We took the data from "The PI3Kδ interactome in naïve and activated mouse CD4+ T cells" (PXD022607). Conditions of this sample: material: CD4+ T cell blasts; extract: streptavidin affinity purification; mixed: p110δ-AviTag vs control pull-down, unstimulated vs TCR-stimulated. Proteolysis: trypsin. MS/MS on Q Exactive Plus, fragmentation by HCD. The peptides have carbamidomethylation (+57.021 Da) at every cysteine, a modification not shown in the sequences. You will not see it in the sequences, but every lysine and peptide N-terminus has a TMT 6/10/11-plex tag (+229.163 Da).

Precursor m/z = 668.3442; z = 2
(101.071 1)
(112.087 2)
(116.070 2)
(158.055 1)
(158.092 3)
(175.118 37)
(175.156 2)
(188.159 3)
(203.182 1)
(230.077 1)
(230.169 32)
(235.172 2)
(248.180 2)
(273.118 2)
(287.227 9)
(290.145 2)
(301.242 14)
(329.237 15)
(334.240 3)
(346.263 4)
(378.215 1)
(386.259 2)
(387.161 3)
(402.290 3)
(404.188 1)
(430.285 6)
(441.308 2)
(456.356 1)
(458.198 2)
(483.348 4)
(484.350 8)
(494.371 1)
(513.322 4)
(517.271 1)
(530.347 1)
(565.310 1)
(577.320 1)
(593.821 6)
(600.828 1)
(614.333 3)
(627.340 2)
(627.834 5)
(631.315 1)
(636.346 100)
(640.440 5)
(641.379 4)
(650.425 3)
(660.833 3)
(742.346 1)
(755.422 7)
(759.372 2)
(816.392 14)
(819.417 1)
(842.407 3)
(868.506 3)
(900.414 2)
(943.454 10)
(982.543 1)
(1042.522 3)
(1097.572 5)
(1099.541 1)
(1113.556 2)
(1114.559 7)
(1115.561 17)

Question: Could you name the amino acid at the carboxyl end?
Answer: R, arginine.

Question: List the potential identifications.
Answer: {"VTM[Oxidation]QNLNDR": "99%"}

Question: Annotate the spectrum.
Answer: y1 = 175.118; y2 = 290.145; y3 = 404.188; y4 = 517.271; y5 = 631.315; y6 = 759.372; b1 = 329.237; b2 = 430.285; b3 = 577.320; b5 = 819.417; y1-NH3 = 158.092; y2-NH3 = 273.118; y3-NH3 = 387.161; y6-NH3 = 742.346; y7-CH4SO = 842.407; y8-CH4SO = 943.454; b3-CH4SO = 513.322; b4-CH4SO = 641.379; b5-CH4SO = 755.422; b6-CH4SO = 868.506; b7-CH4SO = 982.543; b8-CH4SO = 1097.572; a1 = 301.242; a2 = 402.290; parent-CH4SO++ = 636.346; immonium Q = 101.071; immonium R-NH3 = 112.087; tag ion = 230.169